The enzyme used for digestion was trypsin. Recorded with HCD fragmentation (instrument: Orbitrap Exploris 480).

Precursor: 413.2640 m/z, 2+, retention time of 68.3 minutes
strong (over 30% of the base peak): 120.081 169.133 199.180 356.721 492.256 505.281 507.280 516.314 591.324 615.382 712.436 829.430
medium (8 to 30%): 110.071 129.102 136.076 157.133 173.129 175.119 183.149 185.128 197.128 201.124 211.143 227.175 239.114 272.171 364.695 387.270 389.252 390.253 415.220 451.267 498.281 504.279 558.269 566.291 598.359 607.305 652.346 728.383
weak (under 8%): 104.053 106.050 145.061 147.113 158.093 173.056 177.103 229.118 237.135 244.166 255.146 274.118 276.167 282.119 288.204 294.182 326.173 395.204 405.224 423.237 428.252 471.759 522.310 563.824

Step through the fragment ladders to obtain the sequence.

Precursor m/z = 413.2640, charge = 2+, neutral mass = 824.513 Da.

y ions in order from the C-terminus, measured from water plus a proton (19.018):
y1 175.119: +156.101 = R
y3 387.270: +212.151 = perhaps L/I + V (order unknown)
y4 516.314: +129.044 = E
y5 615.382: +99.068 = V
y6 712.436: +97.054 = P
From: last y ion; to: whole peptide (MH+); difference: 113.08 = L/I

So far the sequence reads LPVE[gap 212.151]R, with masses in place of the unread parts. Any L could be I.

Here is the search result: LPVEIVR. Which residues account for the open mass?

The gap of 212.151 is IV, calculated 212.152.
Its calculated mass is 824.512 Da, and the precursor gives 824.513.

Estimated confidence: 0.99
Annotated peaks:
m/z 175.119: y1
m/z 387.270: y3
m/z 516.314: y4
m/z 615.382: y5
m/z 712.436: y6
m/z 356.721: y6++
m/z 211.143: b2
m/z 158.093: y1-NH3
m/z 598.359: y5-NH3
m/z 183.149: a2
m/z 326.173: internal-PVE
Probable second peptide in the scan: IIALTHVGYPR [z=3] - b2 227.175, y2 272.171, y4 492.256, y5 591.324, y6 728.383, y7 829.430